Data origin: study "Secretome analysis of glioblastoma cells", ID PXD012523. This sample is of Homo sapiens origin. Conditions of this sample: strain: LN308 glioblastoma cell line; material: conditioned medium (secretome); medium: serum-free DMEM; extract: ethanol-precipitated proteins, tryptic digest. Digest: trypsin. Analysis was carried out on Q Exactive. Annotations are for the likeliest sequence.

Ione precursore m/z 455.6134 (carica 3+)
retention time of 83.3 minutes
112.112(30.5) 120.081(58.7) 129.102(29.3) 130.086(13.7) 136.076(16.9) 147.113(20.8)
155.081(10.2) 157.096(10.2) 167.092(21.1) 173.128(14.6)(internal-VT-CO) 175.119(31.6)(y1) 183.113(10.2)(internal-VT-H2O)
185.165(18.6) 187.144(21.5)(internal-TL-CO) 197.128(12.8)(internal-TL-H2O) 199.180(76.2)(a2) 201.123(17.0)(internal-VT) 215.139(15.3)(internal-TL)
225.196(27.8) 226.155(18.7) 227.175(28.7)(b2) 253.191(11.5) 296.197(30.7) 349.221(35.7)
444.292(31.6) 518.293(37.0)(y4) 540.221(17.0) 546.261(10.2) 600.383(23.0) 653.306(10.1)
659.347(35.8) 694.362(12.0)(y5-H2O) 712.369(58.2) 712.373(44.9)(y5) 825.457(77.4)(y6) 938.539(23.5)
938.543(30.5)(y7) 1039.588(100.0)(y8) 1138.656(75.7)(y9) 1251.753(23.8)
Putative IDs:
1. ILVTLLH(+57.02)TLER: highly likely, 90%
Modifications: carbamidomethylation on H7
Molecular formula: C62H109N17O17
Monoisotopic mass: 1363.8187 Da
Precursor mass error: -0.3 ppm
Backbone bonds with an ion: 7 of 10
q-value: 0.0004
Taxon: Homo sapiens
Residues whose order the peaks leave open: T8-E10